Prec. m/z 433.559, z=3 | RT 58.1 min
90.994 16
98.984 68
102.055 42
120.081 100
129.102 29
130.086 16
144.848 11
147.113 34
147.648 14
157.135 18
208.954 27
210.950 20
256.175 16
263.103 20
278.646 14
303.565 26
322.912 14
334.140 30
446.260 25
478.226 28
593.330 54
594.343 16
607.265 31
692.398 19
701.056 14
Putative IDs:
1. KSDFEVFDALK, 99%
Modifications: none
Calculated monoisotopic mass: 1297.6554 Da
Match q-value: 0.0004
Species: Bos taurus
Measured neutral mass: 1297.655 Da
Matched peaks:
102.055 → imm E
120.081 → imm F
129.102 → y1-H2O
130.086 → y1-NH3
147.113 → y1
263.103 → int(DF)
334.140 → int(FDA)
446.260 → y4
478.226 → b4
593.330 → y5
607.265 → b5
692.398 → y6

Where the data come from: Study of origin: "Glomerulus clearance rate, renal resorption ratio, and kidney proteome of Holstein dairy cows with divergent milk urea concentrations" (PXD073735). Biological source: Bos taurus. Kidney cortex and medulla powder was lysed, separated by SDS-PAGE, and each lane cut into 10 slices for in-gel trypsin digestion. Peptides were run on EASY-nLC 1200 C18 nanoLC with a Q Exactive HF Orbitrap; slice data merged per animal. Sample conditions: strain: German Holstein; material: kidney cortex and medulla; medium: total mixed ration, 15% crude protein. Digestion of the proteins employed trypsin. Analysis was carried out on Q Exactive HF.